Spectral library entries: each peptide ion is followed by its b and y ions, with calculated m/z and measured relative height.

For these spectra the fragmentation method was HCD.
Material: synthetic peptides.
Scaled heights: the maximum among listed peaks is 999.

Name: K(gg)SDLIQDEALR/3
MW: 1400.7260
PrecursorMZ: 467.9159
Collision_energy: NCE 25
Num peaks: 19
175.119 70 y1
288.203 70 y2
302.158 20 y5²⁺
330.177 30 b2
336.190 30 b5²⁺
359.240 160 y3
366.188 100 y6²⁺
400.219 20 b6²⁺
422.730 10 y7²⁺
445.204 70 b3
457.733 20 b7²⁺
488.283 200 y4
558.288 999 b4
580.301 20 y10²⁺
603.310 749 y5
671.372 460 b5
731.368 579 y6
799.431 40 b6
914.458 20 b7

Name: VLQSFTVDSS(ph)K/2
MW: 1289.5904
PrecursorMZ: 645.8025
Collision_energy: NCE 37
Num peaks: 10
147.113 340 y1
213.160 999 b2
314.111 230 y2
341.218 250 b3
428.250 120 b4
516.170 450 y4
615.239 270 y5
716.286 370 y6
863.355 200 y7
950.387 460 y8

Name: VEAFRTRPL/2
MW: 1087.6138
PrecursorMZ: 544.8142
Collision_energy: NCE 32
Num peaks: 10
132.102 30 y1
229.118 490 b2
229.155 280 y2
300.155 140 b3
430.759 999 y7²⁺
479.267 60 b8²⁺
486.303 160 y4
495.280 70 y8²⁺
603.325 60 b5
860.474 80 b7

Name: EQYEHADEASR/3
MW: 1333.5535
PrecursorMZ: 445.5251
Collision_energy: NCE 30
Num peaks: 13
167.098 10 y3²⁺
175.119 100 y1
258.108 10 b2
262.151 220 y2
333.188 310 y3
393.180 999 y7²⁺
457.702 190 y8²⁺
462.231 290 y4
539.233 519 y9²⁺
577.258 440 y5
648.295 709 y6
785.354 200 y7
914.396 30 y8

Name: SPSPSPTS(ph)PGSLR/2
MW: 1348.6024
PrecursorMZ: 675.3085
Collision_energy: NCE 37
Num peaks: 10
175.119 519 y1
185.092 999 b2
272.124 360 b3
369.177 80 b4
432.257 80 y4
447.708 330 y8²⁺
529.309 989 y5
539.750 120 y10²⁺
696.308 60 y6
894.408 200 y8

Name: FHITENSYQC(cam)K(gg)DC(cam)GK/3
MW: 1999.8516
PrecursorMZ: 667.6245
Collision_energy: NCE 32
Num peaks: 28
147.113 100 y1
204.134 150 y2
285.135 999 b2
364.165 390 y3
371.680 20 b6²⁺
398.219 380 b3
415.196 100 b7²⁺
441.184 60 y6²⁺
479.192 390 y4
499.266 80 b4
505.213 20 y7²⁺
586.745 30 y8²⁺
628.309 130 b5
630.261 20 y9²⁺
687.282 20 y10²⁺
721.330 270 y5
742.352 230 b6
751.804 20 y11²⁺
802.327 60 y12²⁺
819.354 20 b12²⁺
829.384 410 b7
858.869 40 y13²⁺
881.360 629 y6
1009.419 280 y7
1120.506 40 b9
1172.482 120 y8
1259.514 70 y9
1373.557 30 y10

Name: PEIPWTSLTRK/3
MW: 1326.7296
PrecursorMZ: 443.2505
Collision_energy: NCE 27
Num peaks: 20
147.113 20 y1
227.103 490 b2
259.176 70 y4²⁺
302.692 280 y5²⁺
340.187 420 b3
353.216 170 y6²⁺
404.262 340 y3
437.239 330 b4
446.256 40 y7²⁺
494.782 709 y8²⁺
517.346 360 y4
551.324 230 y9²⁺
604.378 999 y5
615.846 90 y10²⁺
623.319 160 b5
705.425 430 y6
724.366 30 b6
811.398 30 b7
891.505 40 y7
988.557 40 y8

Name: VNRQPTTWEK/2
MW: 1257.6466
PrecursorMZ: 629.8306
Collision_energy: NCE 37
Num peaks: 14
147.113 872 y1
276.155 587 y2
370.220 523 b3
399.217 79 b7²⁺
462.235 349 y3
498.278 460 b4
563.282 222 y4
580.296 79 y9²⁺
696.379 301 b6
761.383 190 y6
797.426 999 b7
983.506 698 b8
1045.542 63 y8
1112.548 682 b9

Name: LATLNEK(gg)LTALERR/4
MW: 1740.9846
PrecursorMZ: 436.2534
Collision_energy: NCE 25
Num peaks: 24
166.114 30 y2²⁺
175.119 20 y1
185.128 210 b2
286.176 40 b3
287.177 10 y4²⁺
322.696 20 y5²⁺
331.220 10 y2
367.556 20 y8³⁺
373.219 190 y6²⁺
410.570 30 y9³⁺
429.761 460 y7²⁺
448.585 110 y10³⁺
486.279 250 y11³⁺
513.303 10 b5
519.962 629 y12³⁺
523.298 80 b13³⁺
543.641 450 y13³⁺
550.830 170 y8²⁺
615.352 230 y9²⁺
642.346 10 b6
672.373 999 y10²⁺
728.915 320 y11²⁺
779.439 30 y12²⁺
784.444 20 b13²⁺

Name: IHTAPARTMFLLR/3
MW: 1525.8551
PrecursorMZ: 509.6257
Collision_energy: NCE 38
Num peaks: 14
175.119 480 y1
251.150 390 b2
288.203 50 y2
352.198 20 b3
401.287 20 y3
468.776 10 y7²⁺
504.295 20 y8²⁺
548.355 40 y4
552.821 180 y9²⁺
588.340 300 y10²⁺
638.863 999 y11²⁺
679.396 50 y5
707.393 90 y12²⁺
780.444 130 y6

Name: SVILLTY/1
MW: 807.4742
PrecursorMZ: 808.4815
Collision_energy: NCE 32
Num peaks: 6
182.081 30 y1
187.108 250 b2
283.129 150 y2
300.192 999 b3
413.276 410 b4
526.360 40 b5

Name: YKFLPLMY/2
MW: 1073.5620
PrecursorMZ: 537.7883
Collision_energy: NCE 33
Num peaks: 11
182.081 999 y1
292.166 170 b2
313.122 639 y2
325.189 40 b5²⁺
426.206 40 y3
439.234 160 b3
523.258 410 y4
552.318 330 b4
649.371 220 b5
762.455 509 b6
893.495 180 b7

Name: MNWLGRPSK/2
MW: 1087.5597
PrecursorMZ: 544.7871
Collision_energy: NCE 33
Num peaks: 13
147.113 120 y1
234.145 20 y2
246.091 549 b2
331.198 110 y3
422.245 150 y7²⁺
432.170 210 b3
479.267 150 y8²⁺
487.299 30 y4
544.320 999 y5
657.404 559 y6
758.377 50 b6
843.484 450 y7
957.526 140 y8